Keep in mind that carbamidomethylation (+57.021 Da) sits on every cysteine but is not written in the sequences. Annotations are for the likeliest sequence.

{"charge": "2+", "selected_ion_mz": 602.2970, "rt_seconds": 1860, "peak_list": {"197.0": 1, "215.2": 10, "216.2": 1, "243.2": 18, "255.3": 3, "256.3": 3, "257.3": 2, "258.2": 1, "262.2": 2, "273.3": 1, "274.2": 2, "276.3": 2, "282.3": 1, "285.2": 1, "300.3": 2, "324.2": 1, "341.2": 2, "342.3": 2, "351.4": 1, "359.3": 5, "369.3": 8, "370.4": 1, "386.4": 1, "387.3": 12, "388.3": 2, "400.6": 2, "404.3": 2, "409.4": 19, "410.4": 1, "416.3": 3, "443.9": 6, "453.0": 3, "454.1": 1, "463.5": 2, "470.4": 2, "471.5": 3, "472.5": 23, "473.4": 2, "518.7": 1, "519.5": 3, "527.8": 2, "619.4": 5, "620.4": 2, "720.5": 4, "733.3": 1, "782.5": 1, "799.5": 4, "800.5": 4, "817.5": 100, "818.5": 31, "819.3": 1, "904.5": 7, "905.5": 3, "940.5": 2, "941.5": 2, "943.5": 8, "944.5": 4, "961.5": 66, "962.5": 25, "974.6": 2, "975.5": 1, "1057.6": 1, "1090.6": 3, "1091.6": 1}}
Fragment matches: y2 (276.3), y5 (619.4), y6 (720.5), y7 (817.5), y7 2+ (409.4), y8 (904.5), y8 2+ (453.0), y9 (961.5), y10 (1090.6), b2 (243.2), b3 (300.3), b4 (387.3), b10 (1057.6), y7-H2O (799.5), y9-H2O (943.5), y9-H2O 2+ (472.5), b4-H2O (369.3), a2 (215.2), a4 (359.3), b4-H2O isotope (370.4), b4 isotope (388.3), y5 isotope (620.4), y7 isotope (818.5), y8 isotope (905.5), y9 isotope (962.5), y10 isotope (1091.6)
Ranked matches:
#1 LEGSPTNTQEK [0.99]
Molecular formula: C49H82N14O21; Precursor mass error: +1.3 ppm; Cleavages seen: 8 of 10; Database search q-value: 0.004; Protein match: FecR protein domain-containing protein (B9G79_07185, A0A1Z3N7B9); Protein's organism: Bdellovibrio bacteriovorus; Order taken from the database: N7-Q9

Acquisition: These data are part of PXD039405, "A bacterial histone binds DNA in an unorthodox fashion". Experimental condition: organism: Bdellovibrio bacteriovorus; material: cells; extract: sucrose gradient top fraction (soluble cytosolic proteins); method: LTQ Orbitrap Velos, CID, 120 min stepped gradient. Enzyme used for proteolysis: trypsin. Fragmentation was carried out by CID. Low-resolution MS/MS; allow 0.5 m/z on fragment masses.